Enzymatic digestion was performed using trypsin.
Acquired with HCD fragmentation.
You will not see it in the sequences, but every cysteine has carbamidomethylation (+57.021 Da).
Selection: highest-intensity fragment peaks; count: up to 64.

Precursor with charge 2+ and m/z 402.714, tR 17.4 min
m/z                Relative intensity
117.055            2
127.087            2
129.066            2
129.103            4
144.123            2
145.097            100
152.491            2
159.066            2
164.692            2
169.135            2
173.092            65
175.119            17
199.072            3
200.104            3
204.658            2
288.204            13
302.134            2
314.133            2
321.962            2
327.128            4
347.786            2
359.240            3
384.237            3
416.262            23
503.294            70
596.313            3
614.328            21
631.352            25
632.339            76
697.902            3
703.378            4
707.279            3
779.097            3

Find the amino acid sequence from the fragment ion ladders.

The precursor, m/z 402.714 with charge state 2+, has neutral mass 803.413 Da.

y series, reading in from the C-terminus, initial value water plus a proton (19.018):
y1 175.119: +156.101 = R
y2 288.204: +113.085 = L/I
y3 359.240: +71.036 = A
y4 416.262: +57.022 = G
y5 503.294: +87.032 = S
y6 632.339: +129.045 = tentatively E
y7 703.378: +71.039 = A
Gap between the last y ion and the whole peptide (MH+): 101.04 = T

b series from the N-terminal end, starting value H+ (1.007):
b2 173.092: +172.085 = a gap consistent with A + T
b3 302.134: +129.042 = tentatively E

Partial sequence: TA<129.042>SGALR. Each L may be isoleucine.

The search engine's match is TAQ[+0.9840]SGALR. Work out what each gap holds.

129.042: Q[+0.9840], 129.043 by calculation
Peptide mass: 803.414 Da (calculated).

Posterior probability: 99%
What each peak is: 129.066 [int(GA)]; 145.097 [a2+]; 173.092 [b2+]; 175.119 [y1+]; 288.204 [y2+]; 302.134 [b3+]; 359.240 [y3+]; 416.262 [y4+]; 503.294 [y5+]; 614.328 [y6-H2O+]; 632.339 [y6+]; 703.378 [y7+]